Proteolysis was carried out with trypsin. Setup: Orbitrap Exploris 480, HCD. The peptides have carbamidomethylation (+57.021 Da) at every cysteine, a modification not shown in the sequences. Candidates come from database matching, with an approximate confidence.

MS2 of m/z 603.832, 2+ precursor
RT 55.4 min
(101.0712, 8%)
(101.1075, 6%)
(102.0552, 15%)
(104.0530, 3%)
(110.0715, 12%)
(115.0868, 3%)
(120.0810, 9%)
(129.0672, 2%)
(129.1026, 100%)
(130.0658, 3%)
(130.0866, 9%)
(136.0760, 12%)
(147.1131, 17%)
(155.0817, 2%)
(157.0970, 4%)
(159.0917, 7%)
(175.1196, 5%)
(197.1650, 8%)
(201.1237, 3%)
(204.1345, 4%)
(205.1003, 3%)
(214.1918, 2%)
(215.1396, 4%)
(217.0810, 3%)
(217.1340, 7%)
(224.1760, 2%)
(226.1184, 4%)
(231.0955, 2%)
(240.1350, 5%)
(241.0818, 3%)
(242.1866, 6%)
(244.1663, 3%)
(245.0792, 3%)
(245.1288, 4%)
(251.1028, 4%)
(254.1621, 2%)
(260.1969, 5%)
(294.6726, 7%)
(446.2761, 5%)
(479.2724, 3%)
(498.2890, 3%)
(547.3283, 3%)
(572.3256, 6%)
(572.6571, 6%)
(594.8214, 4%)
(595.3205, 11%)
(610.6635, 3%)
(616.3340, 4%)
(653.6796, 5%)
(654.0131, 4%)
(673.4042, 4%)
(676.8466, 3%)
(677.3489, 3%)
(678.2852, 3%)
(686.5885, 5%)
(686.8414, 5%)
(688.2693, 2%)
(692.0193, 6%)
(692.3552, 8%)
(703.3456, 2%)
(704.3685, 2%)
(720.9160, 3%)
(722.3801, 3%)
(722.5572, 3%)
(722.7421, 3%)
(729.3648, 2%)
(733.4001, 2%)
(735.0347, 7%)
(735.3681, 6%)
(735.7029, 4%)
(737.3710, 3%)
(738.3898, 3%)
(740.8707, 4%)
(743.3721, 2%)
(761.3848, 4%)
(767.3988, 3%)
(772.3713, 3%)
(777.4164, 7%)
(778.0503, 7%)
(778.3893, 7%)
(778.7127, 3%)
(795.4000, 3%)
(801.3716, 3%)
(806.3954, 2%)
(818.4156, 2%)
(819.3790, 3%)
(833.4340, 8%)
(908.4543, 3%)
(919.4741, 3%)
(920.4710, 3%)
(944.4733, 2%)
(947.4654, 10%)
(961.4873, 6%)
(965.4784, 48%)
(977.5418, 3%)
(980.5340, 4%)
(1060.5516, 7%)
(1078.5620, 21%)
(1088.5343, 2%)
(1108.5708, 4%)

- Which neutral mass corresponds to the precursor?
  1205.649 Da [(m/z − 1.00728) × 2].

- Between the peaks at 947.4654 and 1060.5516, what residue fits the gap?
  A difference of 113.0862 is observed; it matches leucine or isoleucine (L/I), residue mass 113.0841.

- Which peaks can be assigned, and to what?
  147.1131,y1 +K
260.1969,y2 +L
446.2761,y3 +W
547.3283,y4 +T
777.4164,y6 +TE
908.4543,y7 +M
965.4784,y8 +G
1078.5620,y9 +I
242.1866,b2 +KI
761.3848,b7
947.4654,b8 +W
1060.5516,b9 +L
129.1026,y1-18
130.0866,y1-17
224.1760,b2-18
743.3721,b7-18
101.1075,a1
214.1918,a2
919.4741,a8
594.8214,precursor-18(2+)
595.3205,precursor-17(2+)
102.0552,imm(E)
104.0530,imm(M)
159.0917,imm(W)
920.4710,a8 iso1

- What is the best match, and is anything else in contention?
  KIGMTETWLK - 99%